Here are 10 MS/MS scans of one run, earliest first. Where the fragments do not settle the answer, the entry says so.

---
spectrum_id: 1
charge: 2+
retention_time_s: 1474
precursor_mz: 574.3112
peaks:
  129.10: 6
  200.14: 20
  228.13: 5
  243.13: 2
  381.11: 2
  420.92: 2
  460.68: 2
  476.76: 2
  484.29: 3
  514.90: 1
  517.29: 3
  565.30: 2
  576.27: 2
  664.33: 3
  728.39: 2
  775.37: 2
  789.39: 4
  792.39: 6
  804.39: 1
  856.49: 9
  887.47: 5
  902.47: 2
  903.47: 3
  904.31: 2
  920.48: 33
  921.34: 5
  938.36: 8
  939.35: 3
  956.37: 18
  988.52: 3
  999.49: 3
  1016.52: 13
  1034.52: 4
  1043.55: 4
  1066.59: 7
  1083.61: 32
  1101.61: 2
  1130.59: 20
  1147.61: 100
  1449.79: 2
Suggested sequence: NIKQKM[Oxidation]QEL (almost certain, 99%)
PTMs: oxidation on M6 | Chemical formula: C48H86N14O16S | Error: +1.0 ppm | Species: Homo sapiens
What each peak is: 664.33 y5, 792.39 y6, 920.48 y7, 517.29 y8++, 228.13 b2, 484.29 b4, 887.47 b7, 1016.52 b8, 243.13 y2-H2O, 728.39 y6-CH4SO, 775.37 y6-NH3, 856.49 y7-CH4SO, 902.47 y7-H2O, 903.47 y7-NH3, 999.49 b8-NH3, 200.14 a2, 988.52 a8, 565.30 p-H2O++, 1147.61 p

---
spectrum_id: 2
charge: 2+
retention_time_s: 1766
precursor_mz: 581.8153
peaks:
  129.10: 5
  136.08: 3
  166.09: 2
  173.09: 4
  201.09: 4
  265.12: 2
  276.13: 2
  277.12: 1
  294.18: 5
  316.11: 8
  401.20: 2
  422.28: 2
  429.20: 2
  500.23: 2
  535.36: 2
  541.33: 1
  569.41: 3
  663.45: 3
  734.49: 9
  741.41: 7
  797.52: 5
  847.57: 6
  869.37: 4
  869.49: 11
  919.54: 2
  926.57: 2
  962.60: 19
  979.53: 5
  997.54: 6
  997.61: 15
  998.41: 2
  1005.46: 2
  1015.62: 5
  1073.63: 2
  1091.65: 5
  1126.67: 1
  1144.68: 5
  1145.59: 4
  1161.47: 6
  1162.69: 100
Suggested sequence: NENNGVLKKF (more likely than not, 70%); alternatively NEIREVKQF (less likely, 20%)
What each peak is (best match): 166.09 y1, 294.18 y2, 422.28 y3, 535.36 y4, 919.54 y8, 997.54 b9, 979.53 b9-H2O

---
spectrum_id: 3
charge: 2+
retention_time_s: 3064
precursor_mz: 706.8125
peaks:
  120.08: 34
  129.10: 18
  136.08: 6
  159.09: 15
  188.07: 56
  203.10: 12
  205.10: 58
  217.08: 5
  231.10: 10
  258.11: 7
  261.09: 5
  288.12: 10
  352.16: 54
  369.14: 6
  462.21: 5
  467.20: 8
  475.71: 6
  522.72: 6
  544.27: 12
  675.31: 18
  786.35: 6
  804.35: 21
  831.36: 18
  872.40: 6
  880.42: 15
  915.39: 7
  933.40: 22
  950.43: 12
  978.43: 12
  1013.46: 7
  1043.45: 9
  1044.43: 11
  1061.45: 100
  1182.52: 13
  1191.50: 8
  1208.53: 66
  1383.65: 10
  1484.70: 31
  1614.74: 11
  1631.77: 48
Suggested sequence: TEKGQMEEQFW (almost certain, 99%)
PTMs: none | Chemical formula: C62H89N15O21S | Error: +1.9 ppm | Species: Homo sapiens
What each peak is: 205.10 y1, 352.16 y2, 1182.52 y9, 231.10 b2, 544.27 b5, 675.31 b6, 804.35 b7, 933.40 b8, 467.20 b8++, 1061.45 b9, 1208.53 b10, 462.21 y3-H2O, 786.35 b7-H2O, 915.39 b8-H2O, 1043.45 b9-H2O, 1044.43 b9-NH3, 522.72 b9-NH3++, 1191.50 b10-NH3, 203.10 a2, 258.11 internal EQ, 261.09 internal ME, 120.08 F immonium, 159.09 W immonium

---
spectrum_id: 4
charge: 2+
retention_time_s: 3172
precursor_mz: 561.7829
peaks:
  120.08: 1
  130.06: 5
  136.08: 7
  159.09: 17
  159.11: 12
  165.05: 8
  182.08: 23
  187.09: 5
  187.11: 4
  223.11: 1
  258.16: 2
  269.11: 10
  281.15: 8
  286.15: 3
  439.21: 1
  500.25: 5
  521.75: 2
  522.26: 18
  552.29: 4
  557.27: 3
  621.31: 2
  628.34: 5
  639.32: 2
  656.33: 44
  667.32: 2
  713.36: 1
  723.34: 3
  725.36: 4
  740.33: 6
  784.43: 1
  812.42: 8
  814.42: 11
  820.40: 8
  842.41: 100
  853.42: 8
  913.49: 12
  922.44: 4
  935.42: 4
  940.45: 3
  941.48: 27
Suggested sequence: REVDGVWVY (almost certain, 99%)
PTMs: none | Chemical formula: C52H75N13O15 | Error: +0.6 ppm | Species: Homo sapiens
What each peak is: 182.08 y1, 281.15 y2, 286.15 b2, 500.25 b4, 557.27 b5, 656.33 b6, 842.41 b7, 941.48 b8, 258.16 a2, 628.34 a6, 814.42 a7, 913.49 a8, 136.08 Y immonium, 159.09 W immonium
Further peaks fit a co-eluting peptide: SVDPHGFISY (2+), giving 187.11 b2, 269.11 y2, 723.34 y6, 740.33 b7, 820.40 y7, 853.42 b8, 935.42 y8, 940.45 b9

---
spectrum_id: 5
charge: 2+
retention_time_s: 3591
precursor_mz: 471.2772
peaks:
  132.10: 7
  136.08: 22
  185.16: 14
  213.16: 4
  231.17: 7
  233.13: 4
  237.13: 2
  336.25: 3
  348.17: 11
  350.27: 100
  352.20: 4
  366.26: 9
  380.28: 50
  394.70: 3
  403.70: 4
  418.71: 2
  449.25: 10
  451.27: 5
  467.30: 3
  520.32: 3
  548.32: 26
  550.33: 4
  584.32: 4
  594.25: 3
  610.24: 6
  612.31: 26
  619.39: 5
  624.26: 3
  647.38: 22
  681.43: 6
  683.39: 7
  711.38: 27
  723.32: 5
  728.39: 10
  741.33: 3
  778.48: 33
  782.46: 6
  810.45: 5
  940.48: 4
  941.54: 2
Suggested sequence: YPTLHVVL (almost certain, 99%)
PTMs: none | Chemical formula: C46H72N10O11 | Error: +1.7 ppm | Species: Homo sapiens
What each peak is: 132.10 y1, 231.17 y2, 467.30 y4, 681.43 y6, 778.48 y7, 612.31 b5, 711.38 b6, 810.45 b7, 213.16 y2-H2O, 233.13 a2, 584.32 a5, 683.39 a6, 782.46 a7, 941.54 p, 352.20 internal TLH, 449.25 internal PTLH, 451.27 internal TLHV, 548.32 internal PTLHV, 647.38 internal PTLHVV, 136.08 Y immonium

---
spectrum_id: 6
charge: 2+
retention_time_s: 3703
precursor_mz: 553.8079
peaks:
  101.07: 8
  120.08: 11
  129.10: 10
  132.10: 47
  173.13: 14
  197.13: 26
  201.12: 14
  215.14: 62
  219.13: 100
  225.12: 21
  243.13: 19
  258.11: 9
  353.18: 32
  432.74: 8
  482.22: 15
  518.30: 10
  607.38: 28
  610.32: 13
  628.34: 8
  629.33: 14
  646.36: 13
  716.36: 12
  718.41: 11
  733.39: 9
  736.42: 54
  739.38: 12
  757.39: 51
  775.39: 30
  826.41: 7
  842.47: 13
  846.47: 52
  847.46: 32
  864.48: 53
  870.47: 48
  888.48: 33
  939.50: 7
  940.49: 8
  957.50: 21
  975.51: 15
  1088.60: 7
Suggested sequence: ELQEKFLSL (almost certain, 99%)
PTMs: none | Chemical formula: C51H83N11O16 | Error: -0.6 ppm | Species: Homo sapiens
What each peak is: 132.10 y1, 219.13 y2, 607.38 y5, 736.42 y6, 864.48 y7, 432.74 y7++, 243.13 b2, 775.39 b6, 888.48 b7, 975.51 b8, 201.12 y2-H2O, 718.41 y6-H2O, 846.47 y7-H2O, 847.46 y7-NH3, 225.12 b2-H2O, 353.18 b3-H2O, 482.22 b4-H2O, 610.32 b5-H2O, 757.39 b6-H2O, 870.47 b7-H2O, 957.50 b8-H2O, 215.14 a2, 258.11 internal QE, 518.30 internal EKFL, 101.07 Q immonium, 120.08 F immonium

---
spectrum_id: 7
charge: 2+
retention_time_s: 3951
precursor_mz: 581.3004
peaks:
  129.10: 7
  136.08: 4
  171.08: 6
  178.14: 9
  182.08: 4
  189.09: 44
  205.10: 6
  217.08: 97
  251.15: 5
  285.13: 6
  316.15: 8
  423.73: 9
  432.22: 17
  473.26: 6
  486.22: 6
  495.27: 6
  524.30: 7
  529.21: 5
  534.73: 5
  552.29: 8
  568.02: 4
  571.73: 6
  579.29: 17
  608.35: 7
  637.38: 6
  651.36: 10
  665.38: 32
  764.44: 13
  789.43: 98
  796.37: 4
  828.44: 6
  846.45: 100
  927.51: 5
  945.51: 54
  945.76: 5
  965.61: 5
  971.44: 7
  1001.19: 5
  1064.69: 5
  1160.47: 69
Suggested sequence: SEVGPIFHLY (almost certain, 99%)
PTMs: none | Chemical formula: C56H80N12O15 | Error: -0.3 ppm | Species: Homo sapiens
What each peak is: 182.08 y1, 432.22 y3, 579.29 y4, 789.43 y6, 846.45 y7, 423.73 y7++, 945.51 y8, 473.26 y8++, 217.08 b2, 316.15 b3, 189.09 a2, 251.15 internal HL, 285.13 internal FH, 495.27 internal PIFH, 608.35 internal PIFHL, 136.08 Y immonium

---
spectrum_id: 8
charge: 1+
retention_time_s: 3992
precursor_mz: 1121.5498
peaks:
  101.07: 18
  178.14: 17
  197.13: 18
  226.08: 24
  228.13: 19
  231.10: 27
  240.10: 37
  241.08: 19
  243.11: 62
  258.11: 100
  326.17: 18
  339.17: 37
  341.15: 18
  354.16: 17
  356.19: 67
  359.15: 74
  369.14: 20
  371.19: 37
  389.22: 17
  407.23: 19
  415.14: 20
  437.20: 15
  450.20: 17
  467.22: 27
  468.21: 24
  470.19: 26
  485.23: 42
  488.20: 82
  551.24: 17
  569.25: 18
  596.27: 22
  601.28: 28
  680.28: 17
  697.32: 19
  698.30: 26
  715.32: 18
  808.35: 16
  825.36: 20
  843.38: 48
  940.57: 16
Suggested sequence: TEQELNQIF (almost certain, 99%)
PTMs: none | Chemical formula: C49H76N12O18 | Error: +2.2 ppm | Species: Homo sapiens
What each peak is: 407.23 y3, 231.10 b2, 359.15 b3, 488.20 b4, 601.28 b5, 715.32 b6, 843.38 b7, 389.22 y3-H2O, 470.19 b4-H2O, 697.32 b6-H2O, 698.30 b6-NH3, 356.19 internal LNQ, 371.19 internal QEL, 485.23 internal QELN, 101.07 Q immonium

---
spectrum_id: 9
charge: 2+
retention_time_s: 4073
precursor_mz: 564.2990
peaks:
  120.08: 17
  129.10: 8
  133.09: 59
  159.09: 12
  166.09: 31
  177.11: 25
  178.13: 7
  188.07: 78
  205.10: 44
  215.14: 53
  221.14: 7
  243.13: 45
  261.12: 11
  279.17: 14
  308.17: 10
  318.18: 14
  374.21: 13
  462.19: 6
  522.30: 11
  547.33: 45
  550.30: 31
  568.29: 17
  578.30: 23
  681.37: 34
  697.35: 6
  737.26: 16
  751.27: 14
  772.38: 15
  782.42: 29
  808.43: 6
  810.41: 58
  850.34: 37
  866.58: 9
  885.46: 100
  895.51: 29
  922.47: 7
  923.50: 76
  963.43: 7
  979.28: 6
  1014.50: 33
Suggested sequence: LELGHPYLW (almost certain, 99%)
PTMs: none | Chemical formula: C56H78N12O13 | Error: +2.1 ppm | Species: Homo sapiens
What each peak is: 205.10 y1, 318.18 y2, 578.30 y4, 772.38 y6, 885.46 y7, 1014.50 y8, 243.13 b2, 550.30 b5, 810.41 b7, 923.50 b8, 215.14 a2, 522.30 a5, 782.42 a7, 261.12 internal PY, 308.17 internal LGH, 374.21 internal PYL, 159.09 W immonium

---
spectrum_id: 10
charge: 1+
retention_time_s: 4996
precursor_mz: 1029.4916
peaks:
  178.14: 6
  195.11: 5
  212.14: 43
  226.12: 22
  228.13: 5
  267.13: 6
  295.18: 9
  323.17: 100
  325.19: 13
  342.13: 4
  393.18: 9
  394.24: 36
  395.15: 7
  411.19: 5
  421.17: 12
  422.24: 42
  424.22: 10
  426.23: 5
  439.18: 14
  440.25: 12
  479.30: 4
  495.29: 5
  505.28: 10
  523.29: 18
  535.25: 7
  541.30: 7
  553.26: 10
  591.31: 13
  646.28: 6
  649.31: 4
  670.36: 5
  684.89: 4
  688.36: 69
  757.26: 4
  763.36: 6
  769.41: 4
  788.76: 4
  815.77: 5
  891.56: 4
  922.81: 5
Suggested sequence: [Gln->pyro-Glu]-QETPPQVTF (highly likely, 90%)
PTMs: cyclisation to pyroglutamate on the N-terminus | Chemical formula: C47H68N10O16 | Error: +2.8 ppm | Species: Homo sapiens
What each peak is: 267.13 y2, 591.31 y5, 688.36 y6, 342.13 b3, 439.18 b4, 763.36 b7, 670.36 y6-H2O, 421.17 b4-H2O, 646.28 b6-H2O, 411.19 a4, 323.17 internal PPQ, 325.19 internal PQV, 422.24 internal PPQV, 424.22 internal TPPQ, 426.23 internal PQVT, 523.29 internal PPQVT

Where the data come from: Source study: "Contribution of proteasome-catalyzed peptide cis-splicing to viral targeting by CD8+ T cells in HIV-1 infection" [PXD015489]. This one is from Homo sapiens. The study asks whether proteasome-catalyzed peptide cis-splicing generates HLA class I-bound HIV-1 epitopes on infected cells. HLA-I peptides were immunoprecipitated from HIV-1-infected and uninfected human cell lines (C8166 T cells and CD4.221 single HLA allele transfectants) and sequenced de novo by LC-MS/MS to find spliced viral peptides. Sample details: strain: C8166; material: T cell line cells; treatment: HIV-1 IIIB infection; extract: HLA class I-bound peptides (W6/32 immunoprecipitation). No digest: the peptides were measured without adding a protease. Spectra were acquired on Orbitrap Fusion Lumos.